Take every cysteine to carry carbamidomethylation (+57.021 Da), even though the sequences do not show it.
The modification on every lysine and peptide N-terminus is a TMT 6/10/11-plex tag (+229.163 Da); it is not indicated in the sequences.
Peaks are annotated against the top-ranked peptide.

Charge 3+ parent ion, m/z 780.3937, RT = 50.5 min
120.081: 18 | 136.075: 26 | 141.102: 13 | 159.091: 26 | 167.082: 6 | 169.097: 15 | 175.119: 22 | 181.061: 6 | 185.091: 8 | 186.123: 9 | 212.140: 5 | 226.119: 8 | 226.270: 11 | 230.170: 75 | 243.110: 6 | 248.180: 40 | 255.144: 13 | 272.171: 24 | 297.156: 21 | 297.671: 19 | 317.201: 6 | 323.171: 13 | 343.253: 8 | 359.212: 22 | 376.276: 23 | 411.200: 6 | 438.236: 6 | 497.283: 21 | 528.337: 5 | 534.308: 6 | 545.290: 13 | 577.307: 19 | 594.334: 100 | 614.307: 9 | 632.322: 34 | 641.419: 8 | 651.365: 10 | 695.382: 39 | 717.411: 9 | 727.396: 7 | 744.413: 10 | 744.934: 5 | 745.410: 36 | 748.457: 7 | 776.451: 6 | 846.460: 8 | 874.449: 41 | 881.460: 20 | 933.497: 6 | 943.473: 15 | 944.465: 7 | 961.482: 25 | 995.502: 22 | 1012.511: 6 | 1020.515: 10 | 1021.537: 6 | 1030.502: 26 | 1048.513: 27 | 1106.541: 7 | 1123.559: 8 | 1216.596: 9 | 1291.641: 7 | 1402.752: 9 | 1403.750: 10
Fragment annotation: 141.102: internal-PA-CO, 159.091: imm(W), 167.082: internal-SP-H2O, 169.097: internal-PA, 175.119: y1, 185.091: internal-SP, 226.119: internal-PQ, 230.170: whole tag, 243.110: internal-QN, 255.144: y2-NH3, 272.171: y2, 297.156: internal-PAQ, 297.671: y5++, 323.171: internal-PPQ, 359.212: b1, 411.200: internal-PAQN, 497.283: y4, 545.290: b2, 577.307: y5-NH3, 594.334: y5, 614.307: b3-H2O, 632.322: b3, 695.382: y6, 717.411: a4, 727.396: b4-H2O, 745.410: b4, 874.449: b5, 881.460: y7, 943.473: b6-H2O, 961.482: b6, 995.502: y8, 1020.515: a7, 1030.502: b7-H2O, 1048.513: b7, 1106.541: y9-NH3, 1123.559: y9, 1216.596: b9, 1291.641: y11
Likeliest peptide: EWSLESSPAQNWTPPQPR
Assignment confidence: 99%
Alternative assignments: none
Elemental formula: C102[13C]4H156N27[15N]O32 | Theoretical neutral mass: 2338.1545 Da | Error: +2.0 ppm | Taxon: Homo sapiens

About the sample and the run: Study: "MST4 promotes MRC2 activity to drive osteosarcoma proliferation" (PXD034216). Source organism: Homo sapiens. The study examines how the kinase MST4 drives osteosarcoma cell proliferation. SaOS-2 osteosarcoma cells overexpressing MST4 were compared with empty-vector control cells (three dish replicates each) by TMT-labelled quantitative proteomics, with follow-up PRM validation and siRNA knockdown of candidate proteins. Experimental condition: strain: SaOS-2; material: osteosarcoma cells; tmt mix: MST4 overexpression and empty vector control, three replicates each. Proteins were digested with trypsin. Mass spectrometer: Orbitrap Fusion. Fragmentation method: HCD.